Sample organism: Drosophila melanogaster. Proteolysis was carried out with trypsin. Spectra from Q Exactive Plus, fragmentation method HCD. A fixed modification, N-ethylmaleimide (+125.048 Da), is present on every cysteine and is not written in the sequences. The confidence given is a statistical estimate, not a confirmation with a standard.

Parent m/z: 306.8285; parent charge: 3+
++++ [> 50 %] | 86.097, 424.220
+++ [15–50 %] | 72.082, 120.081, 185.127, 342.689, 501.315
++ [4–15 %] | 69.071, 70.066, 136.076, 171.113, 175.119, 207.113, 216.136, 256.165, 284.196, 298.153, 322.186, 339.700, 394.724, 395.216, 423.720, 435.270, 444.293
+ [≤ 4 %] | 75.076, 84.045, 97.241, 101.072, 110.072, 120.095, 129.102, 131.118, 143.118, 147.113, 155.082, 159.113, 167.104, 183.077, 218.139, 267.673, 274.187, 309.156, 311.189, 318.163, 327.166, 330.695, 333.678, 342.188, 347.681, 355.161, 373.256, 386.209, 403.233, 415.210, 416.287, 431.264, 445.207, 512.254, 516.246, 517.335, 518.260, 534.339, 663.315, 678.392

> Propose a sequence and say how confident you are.
AYR(+10.01)DFAR(+10.01) [0.99]

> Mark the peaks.
- y6++, 424.220
- y1+, 185.127
- y5++, 342.689
- immonium F, 120.081
- immonium Y, 136.076
- y2+, 256.165
- a2+, 207.113
- y3+, 403.233
- int. YR(+10.01)D, 445.207
- y4+, 518.260
- b5+, 663.315
- y3-NH3+, 386.209
- b4+, 516.246

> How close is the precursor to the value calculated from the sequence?
The calculated m/z is 306.8280, so the error is +1.6 ppm.

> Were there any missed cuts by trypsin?
Zero.

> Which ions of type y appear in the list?
y1, y2, y3, y4, y5 and y6.

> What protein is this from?
Sphingosine-1-phosphate lyase (Sply, Q9V7Y2), residues 208 to 214.